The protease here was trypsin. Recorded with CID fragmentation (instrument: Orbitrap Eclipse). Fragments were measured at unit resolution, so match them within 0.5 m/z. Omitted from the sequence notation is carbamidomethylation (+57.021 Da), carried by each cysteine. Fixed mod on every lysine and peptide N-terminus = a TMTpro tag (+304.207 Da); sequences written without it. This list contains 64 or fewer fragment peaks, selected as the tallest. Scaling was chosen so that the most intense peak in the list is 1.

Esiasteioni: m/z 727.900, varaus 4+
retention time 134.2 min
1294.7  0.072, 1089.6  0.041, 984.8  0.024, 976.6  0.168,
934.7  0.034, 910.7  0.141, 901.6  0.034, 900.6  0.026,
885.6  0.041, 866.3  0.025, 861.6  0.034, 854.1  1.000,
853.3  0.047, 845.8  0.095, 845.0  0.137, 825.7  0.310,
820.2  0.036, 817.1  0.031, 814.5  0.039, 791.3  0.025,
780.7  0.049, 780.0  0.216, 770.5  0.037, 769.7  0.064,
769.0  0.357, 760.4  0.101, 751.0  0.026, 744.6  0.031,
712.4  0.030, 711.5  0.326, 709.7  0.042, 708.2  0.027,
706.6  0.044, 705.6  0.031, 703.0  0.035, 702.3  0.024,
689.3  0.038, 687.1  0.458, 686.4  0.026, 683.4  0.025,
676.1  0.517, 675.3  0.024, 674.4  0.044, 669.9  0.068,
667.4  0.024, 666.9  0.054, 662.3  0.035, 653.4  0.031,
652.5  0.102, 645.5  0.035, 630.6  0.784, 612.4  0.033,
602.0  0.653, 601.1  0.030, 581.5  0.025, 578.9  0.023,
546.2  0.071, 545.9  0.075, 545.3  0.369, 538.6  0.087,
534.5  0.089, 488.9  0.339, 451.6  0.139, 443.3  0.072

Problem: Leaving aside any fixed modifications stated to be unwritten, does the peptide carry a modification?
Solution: None to report.

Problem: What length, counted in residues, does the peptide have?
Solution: Number of residues: 23.

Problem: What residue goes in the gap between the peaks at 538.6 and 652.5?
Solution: The residue matching the gap of 113.9 is asparagine (N), residue mass 114.0.

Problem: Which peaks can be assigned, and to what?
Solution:
  451.6 y1+ +K
  538.6 y2+ +S
  652.5 y3+ +N
  676.1 y10++
  711.5 y11++ +A
  769.0 y12++ +D
  825.7 y13++ +L
  854.1 y14++ +G
  910.7 y15++ +L
  534.5 b3+ +SAA
  861.6 b6+ +PVM
  976.6 b7+ +D
  488.9 b7++
  602.0 b9++ +LL
  630.6 b10++ +G
  687.1 b11++ +L
  780.0 b13++ +DA
  705.6 y4-H2O+
  706.6 y4-NH3+
  845.0 y14-H2O++
  760.4 y12-H2O++ or y12-NH3++
  653.4 y3+ iso1

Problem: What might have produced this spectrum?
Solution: SAAPVMDLLGLDAPVACSIANSK 0.99

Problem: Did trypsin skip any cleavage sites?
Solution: Count: 0.

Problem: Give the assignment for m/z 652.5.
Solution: Assignment for m/z 652.5: y3+, i.e. the last 3 residues (NSK), charge 1+.

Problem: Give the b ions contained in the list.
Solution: b3, b6, b7, b9, b10, b11 and b13.